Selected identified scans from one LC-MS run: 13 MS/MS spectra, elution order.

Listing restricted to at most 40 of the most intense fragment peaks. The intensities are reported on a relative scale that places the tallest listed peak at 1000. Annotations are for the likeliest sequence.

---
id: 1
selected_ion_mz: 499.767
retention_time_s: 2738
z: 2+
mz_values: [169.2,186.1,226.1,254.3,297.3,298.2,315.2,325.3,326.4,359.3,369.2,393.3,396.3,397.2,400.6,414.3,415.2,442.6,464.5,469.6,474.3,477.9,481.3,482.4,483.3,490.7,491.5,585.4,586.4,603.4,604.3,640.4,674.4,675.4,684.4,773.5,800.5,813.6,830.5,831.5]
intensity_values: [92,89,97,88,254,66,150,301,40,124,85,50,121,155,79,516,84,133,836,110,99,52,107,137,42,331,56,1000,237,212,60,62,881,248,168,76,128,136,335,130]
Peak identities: 359.3 (y3+), 474.3 (y4+), 603.4 (y5+), 674.4 (y6+), 773.5 (y7+), 830.5 (y8+), 464.5 (y9++), 169.2 (b2+), 226.1 (b3+), 325.3 (b4+), 396.3 (b5+), 640.4 (b7+), 297.3 (a4+), 490.7 (p-H2O++), 604.3 (y5+ isotope), 675.4 (y6+ isotope), 831.5 (y8+ isotope)
Assignment: APGVAEDIAR (0.99)
Monoisotopic mass: 997.5193 Da
Matched intensity: 53%
Source protein: Glutathione S-transferase domain protein (MXAN_0874, Q1DDY8)
Organism: Myxococcus xanthus
Residues whose order the peaks leave open: I8-R10

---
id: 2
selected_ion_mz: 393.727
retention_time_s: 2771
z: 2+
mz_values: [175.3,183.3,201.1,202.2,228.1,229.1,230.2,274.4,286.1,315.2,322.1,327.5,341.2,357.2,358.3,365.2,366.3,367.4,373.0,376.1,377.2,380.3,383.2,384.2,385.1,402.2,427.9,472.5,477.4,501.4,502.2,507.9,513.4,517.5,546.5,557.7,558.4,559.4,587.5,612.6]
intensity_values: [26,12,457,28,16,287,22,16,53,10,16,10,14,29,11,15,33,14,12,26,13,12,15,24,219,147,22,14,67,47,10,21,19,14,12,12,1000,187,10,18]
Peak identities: 175.3 (y1+), 402.2 (y3+), 501.4 (y4+), 558.4 (y5+), 229.1 (b2+), 286.1 (b3+), 384.2 (y3-H2O+), 201.1 (a2+), 357.2 (a4+), 502.2 (y4+ isotope), 559.4 (y5+ isotope)
Assignment: DIGVQVR (0.98)
Monoisotopic mass: 785.4396 Da
Matched intensity: 76%
Source protein: Porin (MXAN_5855, Q1D031)
Organism: Myxococcus xanthus
Residues whose order the peaks leave open: D1-I2, Q5-V6

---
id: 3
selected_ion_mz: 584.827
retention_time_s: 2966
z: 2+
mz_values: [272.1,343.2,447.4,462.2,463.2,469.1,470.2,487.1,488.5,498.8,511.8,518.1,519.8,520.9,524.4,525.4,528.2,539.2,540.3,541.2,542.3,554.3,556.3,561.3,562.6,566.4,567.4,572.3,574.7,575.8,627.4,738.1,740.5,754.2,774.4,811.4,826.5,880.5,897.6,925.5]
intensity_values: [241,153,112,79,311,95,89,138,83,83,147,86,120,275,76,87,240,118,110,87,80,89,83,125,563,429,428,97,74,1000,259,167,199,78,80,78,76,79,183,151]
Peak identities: 272.1 (y2+), 343.2 (y3+), 528.2 (y5+), 627.4 (y6+), 740.5 (y7+), 811.4 (y8+), 925.5 (y9+), 463.2 (y9++), 498.8 (y10++), 826.5 (b9+), 897.6 (b10+), 524.4 (b6-H2O+), 525.4 (b6-NH3+), 880.5 (b10-NH3+), 575.8 (p-H2O++)
Assignment: ATANALVNAAPR (0.99)
Monoisotopic mass: 1167.6360 Da
Matched intensity: 46%
Source protein: Uncharacterized protein (MXAN_4674, Q1D3D3)
Organism: Myxococcus xanthus
Residues whose order the peaks leave open: A1-T2, N8-A9, P11-R12

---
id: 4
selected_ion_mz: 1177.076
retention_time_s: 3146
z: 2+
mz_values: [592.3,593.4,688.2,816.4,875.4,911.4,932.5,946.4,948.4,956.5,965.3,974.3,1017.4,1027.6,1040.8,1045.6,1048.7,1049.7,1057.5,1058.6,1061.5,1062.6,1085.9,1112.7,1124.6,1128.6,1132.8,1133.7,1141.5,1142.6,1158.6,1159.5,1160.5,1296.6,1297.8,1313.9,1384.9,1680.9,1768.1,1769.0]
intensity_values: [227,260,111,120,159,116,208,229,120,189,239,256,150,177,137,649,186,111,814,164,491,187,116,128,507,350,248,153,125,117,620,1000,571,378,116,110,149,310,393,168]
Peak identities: 816.4 (y8+), 1057.5 (y11+), 1128.6 (y12+), 1680.9 (y18+), 1768.1 (y19+), 1296.6 (b14+), 1058.6 (y11+ isotope), 1297.8 (b14+ isotope), 1769.0 (y19+ isotope)
Assignment: MVQAGVSPQAAGQAPGSGPVADTTR (0.90)
Monoisotopic mass: 2352.1492 Da
Matched intensity: 26%
Source protein: Tetratricopeptide repeat protein (MXAN_2619, Q1D935)
Organism: Myxococcus xanthus
Residues whose order the peaks leave open: M1-V6, P8-Q13, P15-S17, G18-R25

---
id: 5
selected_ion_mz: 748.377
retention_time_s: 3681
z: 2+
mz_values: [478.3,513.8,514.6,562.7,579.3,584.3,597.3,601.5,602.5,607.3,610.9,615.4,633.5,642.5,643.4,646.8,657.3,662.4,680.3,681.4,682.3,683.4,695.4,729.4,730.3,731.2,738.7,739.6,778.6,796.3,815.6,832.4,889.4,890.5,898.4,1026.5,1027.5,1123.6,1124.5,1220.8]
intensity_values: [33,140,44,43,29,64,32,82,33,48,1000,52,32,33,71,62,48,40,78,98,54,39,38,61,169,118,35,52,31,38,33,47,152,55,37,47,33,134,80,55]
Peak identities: 478.3 (y4+), 662.4 (y6+), 832.4 (y8+), 889.4 (y9+), 1026.5 (y10+), 513.8 (y10++), 1123.6 (y11+), 610.9 (y12++), 607.3 (b6+), 579.3 (a6+), 890.5 (y9+ isotope), 1027.5 (y10+ isotope), 1124.5 (y11+ isotope)
Assignment: FGAPPHGGIALGMDR (0.99)
Monoisotopic mass: 1494.7402 Da
Matched intensity: 55%
Source protein: Aspartate--tRNA(Asp/Asn) ligase (aspS, Q1D3C3)
Organism: Myxococcus xanthus
Residues whose order the peaks leave open: F1-A3, G8-I9, A10-L11, G12-R15

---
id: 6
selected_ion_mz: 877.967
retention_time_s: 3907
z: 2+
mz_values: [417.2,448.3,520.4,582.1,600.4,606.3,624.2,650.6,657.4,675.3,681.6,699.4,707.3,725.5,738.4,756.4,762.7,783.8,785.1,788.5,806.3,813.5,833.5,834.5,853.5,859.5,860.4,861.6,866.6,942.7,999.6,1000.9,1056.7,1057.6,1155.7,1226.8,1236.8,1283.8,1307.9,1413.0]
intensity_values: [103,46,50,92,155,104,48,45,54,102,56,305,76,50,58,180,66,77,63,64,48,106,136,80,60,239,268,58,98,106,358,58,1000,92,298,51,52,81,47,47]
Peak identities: 448.3 (y4+), 675.3 (y6+), 942.7 (y9+), 999.6 (y10+), 1056.7 (y11+), 1155.7 (y12+), 1226.8 (y13+), 1283.8 (y14+), 600.4 (b7+), 699.4 (b8+), 756.4 (b9+), 813.5 (b10+), 1307.9 (b15+), 657.4 (y6-H2O+), 853.5 (y8-H2O+), 738.4 (b9-H2O+), 866.6 (b11-H2O+), 1057.6 (y11+ isotope)
Assignment: DGAVEGAVGGAPVNLTVTK (0.99)
Monoisotopic mass: 1753.9210 Da
Matched intensity: 63%
Source protein: Uncharacterized protein (MXAN_0339, Q1DFG0)
Organism: Myxococcus xanthus
Residues whose order the peaks leave open: D1-E5, A11-V13, N14-L15, T16-K19

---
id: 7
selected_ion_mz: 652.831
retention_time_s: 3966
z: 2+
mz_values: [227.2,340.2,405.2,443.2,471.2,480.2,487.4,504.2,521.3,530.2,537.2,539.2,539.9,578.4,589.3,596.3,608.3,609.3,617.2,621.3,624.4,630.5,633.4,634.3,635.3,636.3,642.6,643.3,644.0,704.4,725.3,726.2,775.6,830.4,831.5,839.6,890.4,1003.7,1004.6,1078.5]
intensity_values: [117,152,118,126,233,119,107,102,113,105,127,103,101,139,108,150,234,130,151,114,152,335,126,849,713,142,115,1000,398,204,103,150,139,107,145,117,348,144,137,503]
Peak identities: 405.2 (y3+), 504.2 (y4+), 633.4 (y5+), 704.4 (y6+), 890.4 (y8+), 1078.5 (y10+), 596.3 (y11++), 227.2 (b2+), 530.2 (b5+)
Assignment: ILGMDAAEVTER (0.99)
Monoisotopic mass: 1303.6442 Da
Matched intensity: 21%
Source protein: Uncharacterized protein (MXAN_1418, Q1DCE8)
Organism: Myxococcus xanthus
Residues whose order the peaks leave open: G3-M4, T10-R12

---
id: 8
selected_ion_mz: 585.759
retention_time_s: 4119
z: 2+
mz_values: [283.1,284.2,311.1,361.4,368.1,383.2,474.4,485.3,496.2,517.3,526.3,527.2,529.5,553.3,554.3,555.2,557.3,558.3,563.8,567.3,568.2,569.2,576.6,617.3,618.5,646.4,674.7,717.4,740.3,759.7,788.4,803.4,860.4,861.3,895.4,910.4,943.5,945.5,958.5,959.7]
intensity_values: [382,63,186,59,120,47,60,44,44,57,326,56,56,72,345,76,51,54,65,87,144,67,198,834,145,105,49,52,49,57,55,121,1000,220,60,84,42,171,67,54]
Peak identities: 617.3 (y5+), 803.4 (y6+), 860.4 (y7+), 311.1 (b2+), 368.1 (b3+), 554.3 (b4+), 895.4 (b7+), 283.1 (a2+), 526.3 (a4+), 576.6 (p-H2O++), 555.2 (b4+ isotope), 618.5 (y5+ isotope), 861.3 (y7+ isotope)
Assignment: FYGWPEDEK (0.99)
Monoisotopic mass: 1169.5029 Da
Matched intensity: 69%
Source protein: Transketolase (tkt, Q1CVV7)
Organism: Myxococcus xanthus
Residues whose order the peaks leave open: F1-Y2, P5-D7, E8-K9

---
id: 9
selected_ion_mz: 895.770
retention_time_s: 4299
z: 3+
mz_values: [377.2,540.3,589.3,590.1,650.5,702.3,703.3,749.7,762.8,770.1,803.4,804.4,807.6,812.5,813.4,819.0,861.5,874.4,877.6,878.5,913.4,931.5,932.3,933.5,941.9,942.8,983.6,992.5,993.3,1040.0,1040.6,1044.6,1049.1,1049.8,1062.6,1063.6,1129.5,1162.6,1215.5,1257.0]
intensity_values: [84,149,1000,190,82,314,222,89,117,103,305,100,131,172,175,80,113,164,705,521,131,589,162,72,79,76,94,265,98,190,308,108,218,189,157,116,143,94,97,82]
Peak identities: 377.2 (y3+), 589.3 (y5+), 702.3 (y6+), 803.4 (y7+), 874.4 (y8+), 931.5 (y9+), 1062.6 (y10+), 1129.5 (b11+), 762.8 (b16++), 812.5 (b17++), 941.9 (b20++), 992.5 (b21++), 913.4 (y9-H2O+), 1215.5 (y12-NH3+), 770.1 (y16-H2O++), 983.6 (b21-H2O++), 590.1 (y5+ isotope), 804.4 (y7+ isotope), 932.3 (y9+ isotope), 1063.6 (y10+ isotope)
Assignment: AFNEKPGQDAAPVAGAVMGATLPDSDR (0.90)
Monoisotopic mass: 2684.2864 Da
Matched intensity: 54%
Source protein: Orotidine 5'-phosphate decarboxylase (pyrF, P24220)
Organism: Myxococcus xanthus
Residues whose order the peaks leave open: A1-A11, P12-A16, P23-D24, S25-R27

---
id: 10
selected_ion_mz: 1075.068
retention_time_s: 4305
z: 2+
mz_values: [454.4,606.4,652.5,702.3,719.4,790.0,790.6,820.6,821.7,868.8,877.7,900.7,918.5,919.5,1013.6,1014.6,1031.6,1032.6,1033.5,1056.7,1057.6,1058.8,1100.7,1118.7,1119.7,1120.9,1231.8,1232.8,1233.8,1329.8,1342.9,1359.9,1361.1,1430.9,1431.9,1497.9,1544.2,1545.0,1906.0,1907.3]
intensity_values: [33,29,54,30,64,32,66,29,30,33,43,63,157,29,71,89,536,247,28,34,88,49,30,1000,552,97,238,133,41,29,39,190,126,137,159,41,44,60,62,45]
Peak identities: 454.4 (y4+), 652.5 (y6+), 820.6 (y8+), 877.7 (y9+), 1118.7 (y12+), 1231.8 (y13+), 1359.9 (y14+), 1430.9 (y15+), 1544.2 (y16+), 900.7 (y19++), 606.4 (b6+), 719.4 (b7+), 790.6 (b8+), 918.5 (b9+), 1031.6 (b10+), 1329.8 (b14+), 1497.9 (b16+), 1906.0 (b20+), 1342.9 (y14-NH3+), 702.3 (b7-NH3+), 1013.6 (b10-H2O+), 1014.6 (b10-NH3+), 919.5 (b9+ isotope), 1032.6 (b10+ isotope), 1119.7 (y12+ isotope), 1232.8 (y13+ isotope)
Assignment: AYDAGQLAQLPSGGPAPTPLPK (0.99)
Monoisotopic mass: 2148.1215 Da
Matched intensity: 82%
Source protein: DUF2760 domain-containing protein (MXAN_5321, Q1D1K2)
Organism: Myxococcus xanthus
Residues whose order the peaks leave open: A1-D3, A4-Q6, P11-G13, P15-A16, P17-T18, P19-L20, P21-K22

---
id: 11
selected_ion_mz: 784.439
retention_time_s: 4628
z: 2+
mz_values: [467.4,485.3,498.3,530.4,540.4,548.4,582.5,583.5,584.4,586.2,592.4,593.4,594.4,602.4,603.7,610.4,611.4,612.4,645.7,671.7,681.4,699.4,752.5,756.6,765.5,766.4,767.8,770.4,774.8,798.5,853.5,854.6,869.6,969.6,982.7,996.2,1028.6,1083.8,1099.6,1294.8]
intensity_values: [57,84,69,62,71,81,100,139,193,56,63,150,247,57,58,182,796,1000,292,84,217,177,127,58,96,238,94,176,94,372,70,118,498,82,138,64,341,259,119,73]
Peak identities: 602.4 (y6+), 798.5 (y8+), 869.6 (y9+), 982.7 (y10+), 1083.8 (y11+), 485.3 (b6+), 586.2 (b7+), 699.4 (b8+), 770.4 (b9+), 584.4 (y6-H2O+), 611.4 (y13-H2O++), 467.4 (b6-H2O+), 681.4 (b8-H2O+), 752.5 (b9-H2O+)
Assignment: GAEAGVTLAPVDGLGLK (0.90)
Monoisotopic mass: 1566.8617 Da
Matched intensity: 44%
Source protein: TonB-dependent receptor (MXAN_6044, Q1CZJ4)
Organism: Myxococcus xanthus
Residues whose order the peaks leave open: G1-V6, P10-V11, D12-K17

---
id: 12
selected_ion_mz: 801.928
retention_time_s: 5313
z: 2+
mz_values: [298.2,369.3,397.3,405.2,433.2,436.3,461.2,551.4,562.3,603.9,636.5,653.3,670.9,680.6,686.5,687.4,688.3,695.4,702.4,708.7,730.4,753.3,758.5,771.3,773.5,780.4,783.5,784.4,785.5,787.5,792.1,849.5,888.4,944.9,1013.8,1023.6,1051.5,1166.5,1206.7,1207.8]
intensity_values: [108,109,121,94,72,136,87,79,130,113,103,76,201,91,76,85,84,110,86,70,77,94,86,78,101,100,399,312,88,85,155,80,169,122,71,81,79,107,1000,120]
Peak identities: 1206.7 (y11+), 603.9 (y11++), 653.3 (y12++), 298.2 (b3+), 397.3 (b4+), 551.4 (b6+), 680.6 (b7+), 369.3 (a4+), 1207.8 (y11+ isotope)
Assignment: IIAVPGEFFDVNPGK (0.90)
Monoisotopic mass: 1601.8453 Da
Matched intensity: 33%
Source protein: Aminotransferase, class I (MXAN_1560, Q1DC11)
Organism: Myxococcus xanthus
Residues whose order the peaks leave open: I1-A3, P5-G6, F8-K15

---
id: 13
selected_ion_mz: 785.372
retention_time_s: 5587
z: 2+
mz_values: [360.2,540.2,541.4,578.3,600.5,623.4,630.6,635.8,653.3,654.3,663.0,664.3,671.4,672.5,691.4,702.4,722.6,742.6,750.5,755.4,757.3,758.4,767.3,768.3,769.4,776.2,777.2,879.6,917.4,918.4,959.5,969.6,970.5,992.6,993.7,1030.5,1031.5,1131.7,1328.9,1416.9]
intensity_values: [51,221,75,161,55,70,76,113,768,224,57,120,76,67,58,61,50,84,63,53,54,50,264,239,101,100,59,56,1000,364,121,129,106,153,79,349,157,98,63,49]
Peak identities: 578.3 (y5+), 691.4 (y6+), 917.4 (y8+), 1030.5 (y9+), 540.2 (b5+), 653.3 (b6+), 750.5 (b7+), 879.6 (b8+), 992.6 (b9+), 776.2 (p-H2O++), 541.4 (b5+ isotope), 654.3 (b6+ isotope), 918.4 (y8+ isotope), 993.7 (b9+ isotope), 1031.5 (y9+ isotope)
Assignment: LDPDVLPELPEMSD (0.90)
Monoisotopic mass: 1568.7280 Da
Matched intensity: 63%
Source protein: DNA-binding protein (MXAN_4336, Q1D4B3)
Organism: Myxococcus xanthus
Residues whose order the peaks leave open: L1-V5, P10-D14

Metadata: The analysed material came from Myxococcus xanthus DK 1622. Proteomics of Myxococcus xanthus colony boundaries formed between wild-type DK1622 and the incompatible immunity mutant ΔMXAN_0049 on agar plates. Cells from the boundary zone are compared with cells from non-boundary interaction zones (DK1622 against DK1622 and ΔMXAN_0049 against ΔMXAN_0049), with three biological replicates each. Recorded for this sample: strain: DK1622; material: colony cells from interaction zone; medium: CTT agar (1.5%); pairing: wild type with wild type (non-boundary); genotype: wild type. Proteins were digested with trypsin. Instrument: LTQ Orbitrap Velos (fragmentation by CID). Fragments were measured at unit resolution, so match them within 0.5 m/z.